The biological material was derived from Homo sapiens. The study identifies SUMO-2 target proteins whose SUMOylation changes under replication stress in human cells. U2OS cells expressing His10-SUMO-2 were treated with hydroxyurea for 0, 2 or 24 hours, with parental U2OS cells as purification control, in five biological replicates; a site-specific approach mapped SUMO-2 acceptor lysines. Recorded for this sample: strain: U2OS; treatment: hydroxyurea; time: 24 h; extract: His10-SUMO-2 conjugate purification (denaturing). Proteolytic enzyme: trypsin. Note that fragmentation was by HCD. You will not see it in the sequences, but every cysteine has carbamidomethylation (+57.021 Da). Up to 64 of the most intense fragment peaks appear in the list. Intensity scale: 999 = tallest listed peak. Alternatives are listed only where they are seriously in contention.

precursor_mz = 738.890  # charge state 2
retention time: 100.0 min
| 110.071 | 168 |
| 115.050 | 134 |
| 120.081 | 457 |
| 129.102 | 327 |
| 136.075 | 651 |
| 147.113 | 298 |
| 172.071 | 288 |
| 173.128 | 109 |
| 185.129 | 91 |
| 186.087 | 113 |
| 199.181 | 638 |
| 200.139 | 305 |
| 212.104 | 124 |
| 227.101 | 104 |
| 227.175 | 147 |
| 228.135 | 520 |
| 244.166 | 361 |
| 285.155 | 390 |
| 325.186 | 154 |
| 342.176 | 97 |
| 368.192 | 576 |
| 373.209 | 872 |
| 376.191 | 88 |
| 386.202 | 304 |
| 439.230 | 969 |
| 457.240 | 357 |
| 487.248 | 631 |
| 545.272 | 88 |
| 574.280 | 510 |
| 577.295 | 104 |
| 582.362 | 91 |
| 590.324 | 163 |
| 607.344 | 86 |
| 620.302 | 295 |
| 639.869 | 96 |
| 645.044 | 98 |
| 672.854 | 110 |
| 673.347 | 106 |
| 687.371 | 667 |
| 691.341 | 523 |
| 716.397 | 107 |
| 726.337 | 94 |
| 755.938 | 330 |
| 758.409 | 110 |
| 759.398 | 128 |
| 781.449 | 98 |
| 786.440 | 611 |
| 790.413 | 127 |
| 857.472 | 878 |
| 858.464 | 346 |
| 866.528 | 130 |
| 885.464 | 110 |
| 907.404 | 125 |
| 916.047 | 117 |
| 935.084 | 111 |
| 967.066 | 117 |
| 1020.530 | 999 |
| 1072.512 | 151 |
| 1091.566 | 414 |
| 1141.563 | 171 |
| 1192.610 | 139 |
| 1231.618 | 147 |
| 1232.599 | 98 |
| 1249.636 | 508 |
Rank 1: [Carbamyl]-AIGTAYAVLSNPEK - 0.99
Monoisotopic mass: 1475.7620 Da | Backbone bonds with an ion: 12 of 13 | Protein match: DnaJ homolog subfamily B member 12 (DNAJB12, Q9NXW2) | Residues: 153-166 | Protein's organism: Homo sapiens | Residues the ladder does not order: P12-E13
Peak assignments: 115.050 [b1]; 129.102 [y1-H2O]; 136.075 [imm. Y]; 147.113 [y1]; 200.139 [a2]; 212.104 [internal-NP]; 227.101 [internal-PE]; 228.135 [b2]; 285.155 [b3]; 368.192 [b4-H2O]; 373.209 [y3]; 386.202 [b4]; 439.230 [b5-H2O]; 457.240 [b5]; 487.248 [y4]; 574.280 [y5]; 620.302 [b6]; 672.854 [y13-H2O²⁺]; 673.347 [y13-NH3²⁺]; 687.371 [y6]; 691.341 [b7]; 786.440 [y7]; 790.413 [b8]; 857.472 [y8]; 1020.530 [y9]; 1091.566 [y10]; 1192.610 [y11]; 1231.618 [y12-H2O]; 1232.599 [y12-NH3]; 1249.636 [y12]